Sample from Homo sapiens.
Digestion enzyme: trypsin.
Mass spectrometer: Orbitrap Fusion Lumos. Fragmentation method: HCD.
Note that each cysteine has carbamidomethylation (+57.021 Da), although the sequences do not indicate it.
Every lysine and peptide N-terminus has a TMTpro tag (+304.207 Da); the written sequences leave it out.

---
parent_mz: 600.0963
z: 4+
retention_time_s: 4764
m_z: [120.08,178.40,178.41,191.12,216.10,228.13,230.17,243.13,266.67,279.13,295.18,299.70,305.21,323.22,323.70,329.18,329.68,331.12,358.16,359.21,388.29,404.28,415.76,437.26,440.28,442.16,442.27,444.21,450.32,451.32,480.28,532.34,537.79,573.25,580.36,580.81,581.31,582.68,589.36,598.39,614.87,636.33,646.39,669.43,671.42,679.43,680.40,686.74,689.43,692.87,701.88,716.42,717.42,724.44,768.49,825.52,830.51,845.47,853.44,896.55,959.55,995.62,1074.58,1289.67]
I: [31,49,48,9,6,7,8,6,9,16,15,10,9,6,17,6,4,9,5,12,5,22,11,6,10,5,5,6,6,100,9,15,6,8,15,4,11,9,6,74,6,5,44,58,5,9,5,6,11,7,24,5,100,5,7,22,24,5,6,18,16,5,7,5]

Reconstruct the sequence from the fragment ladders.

The precursor's neutral mass is 2396.356 Da, given m/z 600.0963 and charge 4+.

The y ladder begins at 19.018 (water plus a proton) and is read from the C-terminus:
y1 451.32: +432.30 = K(+304.21)
y2 598.39: +147.07 = F
y3 669.43: +71.04 = A
y4 768.49: +99.06 = V
y5 825.52: +57.03 = G
y6 896.55: +71.03 = A
y7 995.62: +99.07 = V
From the final y ion to the full peptide (MH+): 1401.74 = a gap, left open

b-ion ladder, read starting at the N-terminus, from a single proton (1.007):
b1 404.28: +403.27 = V with the terminal +304.21
b2 532.34: +128.06 = Q
b3 589.36: +57.02 = G
b4 646.39: +57.03 = G
b5 717.42: +71.03 = A
b6 830.51: +113.09 = L/I
b7 959.55: +129.04 = E
b8 1074.58: +115.03 = D
b10 1289.67: +215.09 = a gap consistent with N + T, or Q + S

Given the precursor mass, the b ion at 1289.67 and the y ion at 995.62 break bonds that are 113.08 apart: L/I

These steps get as far as VQGGALED[gap 215.09]LVAGVAFK, leaving the gaps open. L is written for L/I.

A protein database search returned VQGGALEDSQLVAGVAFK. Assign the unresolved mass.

SQ weighs 215.091, for the gap of 215.09.
Peptide mass: 2396.356 Da (calculated).

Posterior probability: 0.99
Fragment matches: 451.32 y1; 598.39 y2; 299.70 y2 2+; 669.43 y3; 768.49 y4; 825.52 y5; 896.55 y6; 995.62 y7; 404.28 b1; 532.34 b2; 589.36 b3; 646.39 b4; 717.42 b5; 830.51 b6; 959.55 b7; 1074.58 b8; 1289.67 b10; 689.43 a5; 216.10 internal SQ; 228.13 internal VAG; 243.13 internal LE; 329.18 internal SQL; 331.12 internal DSQ; 358.16 internal LED; 444.21 internal DSQL; 120.08 Imm-F; 305.21 whole tag